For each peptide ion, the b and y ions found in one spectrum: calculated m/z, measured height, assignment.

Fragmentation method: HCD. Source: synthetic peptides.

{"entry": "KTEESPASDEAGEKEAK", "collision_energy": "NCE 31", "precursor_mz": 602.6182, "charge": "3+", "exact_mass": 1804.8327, "data": [[147.1128, 22, "y1"], [218.1499, 74, "y2"], [230.1499, 18, "b2"], [336.6636, 23, "b6 2+"], [347.1925, 12, "y3"], [359.1925, 11, "b3"], [366.6980, 72, "y7 2+"], [431.2193, 22, "y8 2+"], [473.2116, 15, "b9 2+"], [475.2875, 16, "y4"], [488.2351, 14, "b4"], [488.7327, 20, "y9 2+"], [532.2487, 20, "y10 2+"], [537.7329, 11, "b10 2+"], [575.2672, 42, "b5"], [604.3301, 12, "y5"], [616.2937, 66, "y12 2+"], [659.8097, 58, "y13 2+"], [661.3515, 93, "y6"], [724.3310, 26, "y14 2+"], [732.3887, 77, "y7"], [743.3570, 47, "b7"], [788.8523, 61, "y15 2+"], [794.8523, 62, "b15 2+"], [830.3708, 43, "b16 2+"], [839.3761, 100, "y16 2+"], [861.4312, 23, "y8"], [945.4160, 59, "b9"], [976.4582, 31, "y9"], [1063.4902, 20, "y10"], [1074.4586, 30, "b10"], [1134.5273, 12, "y11"], [1231.5801, 22, "y12"]]}

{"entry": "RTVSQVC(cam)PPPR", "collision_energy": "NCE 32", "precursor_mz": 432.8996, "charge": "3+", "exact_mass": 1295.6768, "data": [[175.1190, 10, "y1"], [185.1159, 1, "y3 2+"], [233.6423, 10, "y4 2+"], [272.1717, 7, "y2"], [313.6576, 2, "y5 2+"], [357.2245, 7, "b3"], [369.2245, 19, "y3"], [444.2565, 9, "b4"], [466.2773, 100, "y4"], [572.3151, 58, "b5"], [626.3079, 22, "y5"], [671.3835, 28, "b6"], [725.3763, 3, "y6"], [831.4141, 3, "b7"]]}

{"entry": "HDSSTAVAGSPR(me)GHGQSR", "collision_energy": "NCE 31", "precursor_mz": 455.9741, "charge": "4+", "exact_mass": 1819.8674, "data": [[175.1190, 2, "y1"], [253.0931, 5, "b2"], [340.1252, 2, "b3"], [375.1954, 4, "y11 3+"], [427.1572, 2, "b4"], [447.2310, 2, "y4"], [454.7441, 7, "y8 2+"], [498.2601, 6, "y9 2+"], [526.7709, 56, "y10 2+"], [528.2049, 7, "b5"], [562.2894, 100, "y11 2+"], [599.2420, 29, "b6"], [611.8236, 23, "y12 2+"], [641.3114, 3, "y6"], [647.3422, 4, "y13 2+"], [698.3104, 6, "b7"]]}

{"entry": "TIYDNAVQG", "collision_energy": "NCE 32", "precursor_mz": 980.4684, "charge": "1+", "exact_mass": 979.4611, "data": [[204.0979, 28, "y2"], [215.1390, 48, "b2"], [303.1663, 16, "y3"], [378.2024, 11, "b3"], [493.2293, 24, "b4"], [607.2722, 16, "b5"], [678.3093, 100, "b6"], [777.3777, 15, "b7"]]}

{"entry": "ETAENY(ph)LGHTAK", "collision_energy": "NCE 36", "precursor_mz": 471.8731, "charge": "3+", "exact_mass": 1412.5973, "data": [[147.1128, 36, "y1"], [218.1499, 21, "y2"], [228.6319, 4, "y4 2+"], [231.0975, 3, "b2"], [257.1426, 7, "y5 2+"], [313.6847, 9, "y6 2+"], [319.1976, 40, "y3"], [435.1995, 13, "y7 2+"], [456.2565, 25, "y4"], [492.2209, 11, "y8 2+"], [513.2780, 100, "y5"], [556.7422, 3, "y9 2+"], [626.3621, 62, "y6"], [869.3917, 30, "y7"], [983.4346, 18, "y8"]]}

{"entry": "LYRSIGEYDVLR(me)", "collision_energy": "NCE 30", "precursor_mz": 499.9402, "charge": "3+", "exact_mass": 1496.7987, "data": [[189.1346, 18, "y1"], [201.1472, 1, "y3 2+"], [277.1547, 1, "b2"], [302.2187, 34, "y2"], [340.1923, 8, "y5 2+"], [401.2871, 53, "y3"], [410.2216, 4, "b7 2+"], [433.2558, 6, "b3"], [491.7533, 1, "b8 2+"], [516.3140, 100, "y4"], [520.2878, 10, "b4"], [611.3329, 23, "y10 2+"], [633.3719, 16, "b5"], [679.3774, 60, "y5"], [690.3933, 29, "b6"], [692.8646, 53, "y11 2+"], [808.4199, 7, "y6"], [819.4359, 78, "b7"], [865.4414, 13, "y7"], [982.4993, 4, "b8"], [1097.5262, 9, "b9"]]}

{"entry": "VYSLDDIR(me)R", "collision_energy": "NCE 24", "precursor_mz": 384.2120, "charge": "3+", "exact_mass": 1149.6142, "data": [[175.1190, 3, "y1"], [229.6635, 13, "y3 2+"], [263.1390, 3, "b2"], [287.1770, 7, "y4 2+"], [344.6905, 2, "y5 2+"], [401.2325, 4, "y6 2+"], [444.7485, 100, "y7 2+"], [458.3198, 1, "y3"], [526.2802, 70, "y8 2+"]]}

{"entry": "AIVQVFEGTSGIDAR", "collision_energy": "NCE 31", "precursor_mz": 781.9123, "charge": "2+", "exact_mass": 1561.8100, "data": [[175.1190, 7, "y1"], [185.1284, 42, "b2"], [246.1561, 53, "y2"], [284.1969, 20, "b3"], [361.1830, 8, "y3"], [412.2554, 23, "b4"], [474.2671, 2, "y4"], [511.3239, 9, "b5"], [526.7540, 1, "y10 2+"], [531.2885, 8, "y5"], [618.3206, 14, "y6"], [658.3923, 2, "b6"], [719.3682, 8, "y7"], [776.3897, 53, "y8"], [905.4323, 39, "y9"], [1052.5007, 100, "y10"], [1151.5691, 49, "y11"], [1279.6277, 18, "y12"], [1378.6962, 6, "y13"]]}

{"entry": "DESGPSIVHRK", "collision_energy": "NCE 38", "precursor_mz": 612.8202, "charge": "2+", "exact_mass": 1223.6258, "data": [[147.1128, 6, "y1"], [245.0768, 89, "b2"], [303.2139, 34, "y2"], [326.7163, 5, "y5 2+"], [332.1089, 11, "b3"], [370.2323, 9, "y6 2+"], [389.1303, 5, "b4"], [418.7587, 67, "y7 2+"], [440.2728, 69, "y3"], [447.2694, 54, "y8 2+"], [486.1831, 1, "b5"], [490.7854, 50, "y9 2+"], [539.3412, 100, "y4"], [539.7675, 2, "b10 2+"], [555.3067, 10, "y10 2+"], [573.2151, 3, "b6"], [652.4253, 38, "y5"], [739.4573, 49, "y6"], [836.5101, 64, "y7"], [893.5316, 45, "y8"], [922.4265, 1, "b9"], [980.5636, 50, "y9"]]}

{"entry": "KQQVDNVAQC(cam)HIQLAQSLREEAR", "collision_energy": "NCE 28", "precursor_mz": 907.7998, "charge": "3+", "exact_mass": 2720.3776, "data": [[175.1190, 15, "y1"], [246.1561, 46, "y2"], [257.1608, 15, "b2"], [385.2194, 23, "b3"], [484.2878, 15, "b4"], [599.3148, 23, "b5"], [650.8521, 15, "y11 2+"], [707.3940, 15, "y12 2+"], [775.9235, 15, "y13 2+"], [812.4261, 15, "b7"], [855.9388, 23, "y14 2+"], [919.9681, 23, "y15 2+"], [955.4867, 100, "y16 2+"], [1005.0209, 23, "y17 2+"], [1062.0424, 85, "y18 2+"], [1119.5558, 85, "y19 2+"], [1169.0901, 62, "y20 2+"], [1233.1194, 69, "y21 2+"], [1238.6217, 23, "b21 2+"], [1297.1486, 15, "y22 2+"]]}

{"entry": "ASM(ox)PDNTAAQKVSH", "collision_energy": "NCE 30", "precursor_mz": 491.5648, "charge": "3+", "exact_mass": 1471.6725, "data": [[156.0768, 17, "y1"], [159.0764, 7, "b2"], [243.1088, 14, "y2"], [306.1118, 5, "b3"], [335.1876, 3, "y6 2+"], [342.1772, 6, "y3"], [370.7061, 2, "y7 2+"], [421.2299, 2, "y8 2+"], [478.2514, 8, "y9 2+"], [535.7649, 6, "y10 2+"], [584.2913, 100, "y11 2+"], [598.3307, 5, "y5"], [657.8090, 6, "y12 2+"], [669.3679, 12, "y6"], [701.3250, 1, "y13 2+"], [740.4050, 8, "y7"], [841.4526, 3, "y8"], [955.4955, 3, "y9"], [1070.5225, 3, "y10"]]}

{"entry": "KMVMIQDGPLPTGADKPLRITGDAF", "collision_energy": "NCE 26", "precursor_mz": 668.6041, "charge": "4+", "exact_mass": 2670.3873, "data": [[166.0863, 11, "y1"], [237.1234, 2, "y2"], [260.1427, 1, "b2"], [359.2112, 6, "b3"], [366.2008, 2, "b6 2+"], [423.7142, 2, "b7 2+"], [452.2250, 4, "b8 2+"], [490.2516, 13, "b4"], [500.7513, 4, "b9 2+"], [520.2790, 12, "y15 3+"], [559.3218, 1, "y10 2+"], [590.3246, 2, "y17 3+"], [603.3357, 19, "b5"], [680.8646, 5, "y13 2+"], [731.3943, 10, "b6"], [779.9149, 100, "y15 2+"], [812.4310, 3, "b23 3+"], [836.1100, 4, "b24 3+"], [836.4568, 11, "y16 2+"], [846.4212, 3, "b7"], [884.9832, 19, "y17 2+"], [903.4427, 16, "b8"], [913.4940, 10, "y18 2+"], [971.0074, 14, "y19 2+"], [989.5414, 4, "y9"], [1113.5795, 4, "b10"], [1117.6365, 2, "y10"]]}

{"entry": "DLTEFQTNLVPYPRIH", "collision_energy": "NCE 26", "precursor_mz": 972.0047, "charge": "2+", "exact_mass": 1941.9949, "data": [[156.0768, 16, "y1"], [229.1183, 6, "b2"], [269.1608, 1, "y2"], [330.1660, 6, "b3"], [425.2619, 1, "y3"], [459.2086, 7, "b4"], [522.3147, 29, "y4"], [606.2770, 6, "b5"], [685.3780, 4, "y5"], [734.3356, 6, "b6"], [782.4308, 100, "y6"], [835.3832, 4, "b7"], [881.4992, 17, "y7"], [949.4261, 3, "b8"], [994.5833, 4, "y8"], [1062.5103, 10, "b9"], [1108.6262, 6, "y9"], [1161.5786, 4, "b10"], [1209.6738, 4, "y10"], [1337.7324, 1, "y11"]]}